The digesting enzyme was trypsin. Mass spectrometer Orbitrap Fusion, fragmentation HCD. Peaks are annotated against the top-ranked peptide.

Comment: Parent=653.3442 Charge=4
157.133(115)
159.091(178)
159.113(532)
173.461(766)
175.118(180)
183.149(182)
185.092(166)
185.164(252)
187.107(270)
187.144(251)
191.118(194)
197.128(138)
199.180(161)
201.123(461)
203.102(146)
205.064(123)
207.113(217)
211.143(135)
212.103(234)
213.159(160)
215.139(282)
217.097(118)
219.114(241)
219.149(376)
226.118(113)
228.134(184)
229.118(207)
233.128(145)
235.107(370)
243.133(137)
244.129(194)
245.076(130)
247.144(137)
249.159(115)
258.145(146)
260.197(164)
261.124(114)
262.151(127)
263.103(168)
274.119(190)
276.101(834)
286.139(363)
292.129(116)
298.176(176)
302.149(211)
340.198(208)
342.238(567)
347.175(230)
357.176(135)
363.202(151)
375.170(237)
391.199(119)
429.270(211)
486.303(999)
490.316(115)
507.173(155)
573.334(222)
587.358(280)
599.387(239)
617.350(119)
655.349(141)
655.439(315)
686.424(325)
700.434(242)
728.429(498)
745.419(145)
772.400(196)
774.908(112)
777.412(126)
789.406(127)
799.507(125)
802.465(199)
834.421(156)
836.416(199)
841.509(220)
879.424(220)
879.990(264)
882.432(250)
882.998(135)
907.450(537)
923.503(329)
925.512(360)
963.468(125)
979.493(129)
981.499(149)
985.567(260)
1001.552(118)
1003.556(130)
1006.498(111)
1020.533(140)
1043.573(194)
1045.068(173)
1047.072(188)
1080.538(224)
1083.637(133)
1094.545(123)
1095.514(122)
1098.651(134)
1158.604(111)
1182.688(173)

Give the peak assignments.
b3-CH4SO at 212.103, b3 at 276.101, a4 at 347.175, b4 at 375.170, y4 at 486.303, y5 at 599.387, y6 at 728.429, y7 at 841.509, y15²⁺ at 879.990, y16²⁺ at 923.503, y18²⁺ at 1001.552, b19²⁺ at 1006.498, y19²⁺ at 1045.068, y9 at 1083.637

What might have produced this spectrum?
AGM[+15.9949]VFSGVSPDNHLVEIIEIPNKK
Probability correct: 0.99